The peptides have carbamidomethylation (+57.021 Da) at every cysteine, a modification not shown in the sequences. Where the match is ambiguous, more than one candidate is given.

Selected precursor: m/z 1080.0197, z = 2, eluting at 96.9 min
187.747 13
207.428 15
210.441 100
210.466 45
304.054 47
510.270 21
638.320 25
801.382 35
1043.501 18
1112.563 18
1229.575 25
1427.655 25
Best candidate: ALLELQM[Oxidation]DGEEIYQTFSR [high, 90%]
Modifications: oxidation on M7 | Molecular formula: C94H147N23O33S | Calculated monoisotopic mass: 2158.0252 Da | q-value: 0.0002 | From protein: Translation elongation factor 2 family protein, putative (TGME49_205470, S8F5K7) | Residues: 277-294 | Precursor neutral mass: 2158.025 Da | Order taken from the database: A1-D8, G9-E10, E11-I12, T15-R18
Fragment assignments: [(510.270, "y4"), (638.320, "y5 +Q"), (801.382, "y6 +Y"), (1043.501, "y8 +EI"), (1229.575, "y10 +GE")]

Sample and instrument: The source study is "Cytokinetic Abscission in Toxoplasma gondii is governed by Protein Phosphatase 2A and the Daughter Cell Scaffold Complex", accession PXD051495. The sample was prepared from Toxoplasma gondii. Protein digestion was performed with trypsin. Run on Q Exactive HF.